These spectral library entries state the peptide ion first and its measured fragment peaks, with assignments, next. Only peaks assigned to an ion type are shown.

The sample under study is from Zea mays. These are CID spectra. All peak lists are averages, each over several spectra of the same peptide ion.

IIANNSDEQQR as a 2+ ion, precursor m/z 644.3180
199.177 18 a2
298.206 5 b3
300.125 4 int(ANN)
303.172 6 y2
431.230 5 y3
446.147 3 int(NSDE)
522.218 3 y9-H2O 2+
522.709 13 y9-NH3 2+
523.220 6 y9-NH3 2+ iso1
526.284 4 b5
531.223 13 y9 2+
560.268 7 y4
578.771 3 y10-H2O 2+
579.250 7 y10-NH3 2+
587.769 20 y10 2+
635.307 4 p-H2O 2+
635.794 11 p-NH3 2+
657.284 4 y5-H2O
675.290 23 y5
744.318 3 y6-H2O
762.326 34 y6
857.370 5 b8
859.336 3 y7-NH3
876.363 33 y7
972.395 4 y8-H2O
973.373 4 y8-NH3
990.408 39 y8
1044.420 21 y9-NH3
1061.442 100 y9
1157.504 3 y10-NH3
1174.521 8 y10
Reliability: 0.99

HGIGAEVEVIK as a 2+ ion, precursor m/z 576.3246
195.084 7 b2
260.191 12 y2
308.166 15 b3
359.259 9 y3
397.190 8 b8 2+
488.300 10 y4
537.270 5 a6
565.264 39 b6
567.310 14 p-H2O 2+
587.367 10 y5
636.338 8 a7
664.331 41 b7
716.408 7 y6
765.375 10 a8
775.363 8 b8-H2O
787.446 8 y7
793.372 100 b8
844.466 41 y8
864.444 19 a9
874.429 7 b9-H2O
892.440 76 b9
957.548 27 y9
1005.524 22 b10
1014.570 49 y10
Reliability: 0.99

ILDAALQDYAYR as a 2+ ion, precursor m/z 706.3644
300.149 10 int(LDA)
338.178 5 y2
342.196 28 b3
409.214 11 y3
413.232 19 b4
456.275 12 a5
484.270 31 b5
572.275 26 y4
597.351 10 b6
649.812 6 y11 2+
687.299 57 y5
725.409 4 b7
798.332 9 y6-NH3
815.357 100 y6
840.434 5 b8
911.411 5 y7-NH3
928.439 93 y7
999.477 63 y8
1070.513 37 y9
1185.539 87 y10
1298.624 15 y11
Reliability: 0.99

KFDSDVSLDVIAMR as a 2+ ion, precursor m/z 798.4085
377.189 22 y3
391.189 33 b3
589.340 57 y5
593.247 57 b5
664.319 20 a6
692.313 62 b6
704.363 34 y6
734.352 15 y13 2+
779.344 19 b7
789.390 44 p-H2O 2+
789.889 74 p-NH3 2+
817.446 32 y7
892.429 21 b8
904.479 100 y8
1003.547 49 y9
1007.453 23 b9
1118.575 18 y10
1205.602 24 y11
1320.633 31 y12
1467.700 15 y13
Reliability: 0.99

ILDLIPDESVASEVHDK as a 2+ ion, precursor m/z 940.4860
227.170 4 b2
399.197 8 y3
427.283 17 a4
455.279 100 b4
498.263 6 y4
540.366 21 a5
568.362 47 b5
656.797 11 y12 2+
657.296 13 y12 2+ iso1
713.337 12 y13 2+
769.881 6 y14 2+
785.370 7 y7
827.385 6 y15 2+
884.436 5 y8
971.468 6 y9
1100.517 6 y10
1215.544 1 y11
1294.580 2 y12-H2O
1295.552 2 y12-NH3
1312.589 63 y12
Reliability: 0.99